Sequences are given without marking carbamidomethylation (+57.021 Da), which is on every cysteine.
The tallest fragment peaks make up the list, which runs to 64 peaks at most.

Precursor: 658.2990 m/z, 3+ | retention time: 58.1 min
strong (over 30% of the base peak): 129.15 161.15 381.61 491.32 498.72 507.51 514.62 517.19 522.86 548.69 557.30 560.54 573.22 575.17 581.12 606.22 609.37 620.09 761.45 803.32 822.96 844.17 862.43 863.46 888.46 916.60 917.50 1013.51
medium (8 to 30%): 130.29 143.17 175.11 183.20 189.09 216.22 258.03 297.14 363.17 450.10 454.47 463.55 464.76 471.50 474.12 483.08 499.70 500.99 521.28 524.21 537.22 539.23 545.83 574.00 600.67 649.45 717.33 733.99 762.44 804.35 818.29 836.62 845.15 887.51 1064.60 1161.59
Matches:
1) TSATREDTPLS[+79.9663]QNESTR 0.95
PTMs: phosphorylation on S11 | Precursor mass error: +11.0 ppm | Source protein: ISWI chromatin-remodeling complex ATPase ISW2 (ISW2, Q08773) | Location: 1072-1088 | Organism: Saccharomyces cerevisiae | Stretches of unproven order: T1-S2, A3-R5, E6-D7, P9-L10, N13-E14, S15-T16
Matched peaks:
  507.51 y8(2+) or y9-H3PO4(2+)
  862.43 b8
  761.45 b7
  620.09 b11(2+)
  517.19 b5
  863.46 b8 M+1
  161.15 a2
  803.32 y7-H3PO4
  606.22 y5
  363.17 y3
  175.11 y1
  537.22 b10(2+)
  189.09 b2
  762.44 b7 M+1
  474.12 y4-H2O
  717.33 y6-NH3
  887.51 y16-H3PO4(2+)

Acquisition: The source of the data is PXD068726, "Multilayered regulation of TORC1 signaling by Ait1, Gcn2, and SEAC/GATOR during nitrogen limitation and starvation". The biological material was derived from Saccharomyces cerevisiae. The digesting enzyme was trypsin. Tandem mass spectra were obtained on Orbitrap Fusion Lumos. Fragment tolerance: 0.5 m/z.